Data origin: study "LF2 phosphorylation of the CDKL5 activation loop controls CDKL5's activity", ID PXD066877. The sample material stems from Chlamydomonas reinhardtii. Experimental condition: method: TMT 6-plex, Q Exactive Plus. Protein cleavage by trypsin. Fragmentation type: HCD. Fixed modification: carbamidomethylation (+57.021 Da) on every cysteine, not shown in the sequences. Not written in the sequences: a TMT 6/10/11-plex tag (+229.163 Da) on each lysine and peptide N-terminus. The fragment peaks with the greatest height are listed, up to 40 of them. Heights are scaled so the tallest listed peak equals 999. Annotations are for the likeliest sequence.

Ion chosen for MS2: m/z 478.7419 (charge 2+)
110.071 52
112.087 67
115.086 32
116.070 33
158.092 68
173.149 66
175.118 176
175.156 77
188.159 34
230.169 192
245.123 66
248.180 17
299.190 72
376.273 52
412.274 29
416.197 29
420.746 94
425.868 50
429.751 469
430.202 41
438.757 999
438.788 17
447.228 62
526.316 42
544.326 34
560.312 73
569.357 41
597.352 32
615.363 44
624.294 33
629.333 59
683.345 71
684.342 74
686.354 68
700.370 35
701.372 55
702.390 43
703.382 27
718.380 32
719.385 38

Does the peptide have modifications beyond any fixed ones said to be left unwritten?
Yes, this peptide has phosphorylation on S1.

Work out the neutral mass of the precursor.
The neutral mass is 955.469 Da, from (m/z − 1.00728) × 2.

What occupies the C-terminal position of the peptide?
Arginine [R].

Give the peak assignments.
112.087 imm R-17 | 158.092 y(1)-17 | 175.118 y(1) | 230.169 intact tag | 245.123 y(2)-17 | 412.274 b(2)-98 | 429.751 parent-98^2+ | 430.202 y(5)-17 | 447.228 y(5) | 526.316 b(4)-98 | 560.312 y(6) | 597.352 b(5)-98 | 624.294 b(4)

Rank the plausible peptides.
- S(ph)IGGASR (confidence 99%)

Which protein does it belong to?
Ion transport domain-containing protein (CHLRE_16g667350v5, A0A2K3CUI6), residues 1069 to 1075 (shared; other genes: 1).